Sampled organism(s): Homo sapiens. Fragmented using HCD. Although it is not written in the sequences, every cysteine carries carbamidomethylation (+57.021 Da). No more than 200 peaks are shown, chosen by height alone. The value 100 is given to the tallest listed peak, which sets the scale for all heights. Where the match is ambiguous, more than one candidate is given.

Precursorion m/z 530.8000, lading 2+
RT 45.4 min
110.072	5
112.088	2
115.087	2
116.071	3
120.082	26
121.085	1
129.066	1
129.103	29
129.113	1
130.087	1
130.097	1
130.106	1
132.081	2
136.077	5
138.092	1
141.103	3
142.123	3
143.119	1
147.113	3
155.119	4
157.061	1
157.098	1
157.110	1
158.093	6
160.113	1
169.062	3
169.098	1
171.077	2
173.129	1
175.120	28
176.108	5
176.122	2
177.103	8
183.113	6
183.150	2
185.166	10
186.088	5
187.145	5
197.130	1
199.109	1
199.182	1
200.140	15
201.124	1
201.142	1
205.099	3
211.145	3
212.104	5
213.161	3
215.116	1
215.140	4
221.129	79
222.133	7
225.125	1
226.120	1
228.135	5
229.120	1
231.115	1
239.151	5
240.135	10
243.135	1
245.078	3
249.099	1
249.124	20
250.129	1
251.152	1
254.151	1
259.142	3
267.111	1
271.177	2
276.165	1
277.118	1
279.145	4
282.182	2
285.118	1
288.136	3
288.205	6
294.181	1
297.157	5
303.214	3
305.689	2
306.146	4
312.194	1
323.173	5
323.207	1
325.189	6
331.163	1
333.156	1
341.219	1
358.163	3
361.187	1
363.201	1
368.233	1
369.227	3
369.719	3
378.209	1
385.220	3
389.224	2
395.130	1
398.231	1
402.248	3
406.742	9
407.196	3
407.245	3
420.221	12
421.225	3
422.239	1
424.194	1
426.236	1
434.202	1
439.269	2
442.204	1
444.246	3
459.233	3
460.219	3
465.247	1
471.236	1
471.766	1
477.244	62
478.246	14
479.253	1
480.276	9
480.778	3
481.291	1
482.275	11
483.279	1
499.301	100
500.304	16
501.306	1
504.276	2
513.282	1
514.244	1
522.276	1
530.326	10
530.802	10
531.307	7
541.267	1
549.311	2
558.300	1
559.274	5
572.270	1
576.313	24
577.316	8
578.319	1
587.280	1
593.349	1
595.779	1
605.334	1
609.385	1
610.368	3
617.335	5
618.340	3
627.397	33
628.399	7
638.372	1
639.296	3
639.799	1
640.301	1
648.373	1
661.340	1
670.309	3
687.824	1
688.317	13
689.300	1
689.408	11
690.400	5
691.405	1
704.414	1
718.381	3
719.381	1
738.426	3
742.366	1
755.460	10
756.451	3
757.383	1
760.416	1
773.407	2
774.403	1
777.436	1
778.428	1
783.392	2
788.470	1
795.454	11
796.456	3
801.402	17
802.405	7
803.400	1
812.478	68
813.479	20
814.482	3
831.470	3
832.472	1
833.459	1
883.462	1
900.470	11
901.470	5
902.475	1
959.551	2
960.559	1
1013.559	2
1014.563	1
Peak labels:
y1 175.12
y2 288.21
y3 402.25
y4 499.30
y5 627.40
y6 755.46
y7 812.48
y7^2+ 406.74
y8 959.55
y8^2+ 480.28
b2 249.12
b3 306.15
b4 434.20
y1-H2O 157.11
y1-NH3 158.09
y2-NH3 271.18
y3-NH3 385.22
y4-H2O 481.29
y4-NH3 482.28
y5-NH3 610.37
y5-NH3^2+ 305.69
y6-NH3 738.43
y6-NH3^2+ 369.72
y7-NH3 795.45
y7-NH3^2+ 398.23
y8-NH3^2+ 471.77
b2-H2O 231.12
b3-H2O 288.14
a2 221.13
prec^2+ 530.80
internal FG-CO 177.10
internal GQ 186.09
internal NL-CO 200.14
internal FG 205.10
internal PN 212.10
internal NL 228.14
internal PNL 325.19
internal FGQ 333.16
imm R-NH3 112.09
imm F 120.08
imm R 129.11
imm F M+1 121.09
y1 M+1 176.12
internal NL-CO M+1 201.14
a2 M+1 222.13
b2 M+1 250.13
y7^2+ M+1 407.25
y8^2+ M+1 480.78
y4-NH3 M+1 483.28
y4 M+1 500.30
y4 M+2 501.31
prec^2+ M+1 531.31
y5 M+1 628.40
y7-NH3 M+1 796.46
y7 M+1 813.48
y7 M+2 814.48
y8 M+1 960.56
Candidate sequences:
- TFGQKPNLR (near certain)
Elemental formula: C47H77N15O13; Protein: Podocan (PODN, Q7Z5L7); Precursor neutral mass: 1059.585 Da; Stretches of unproven order: none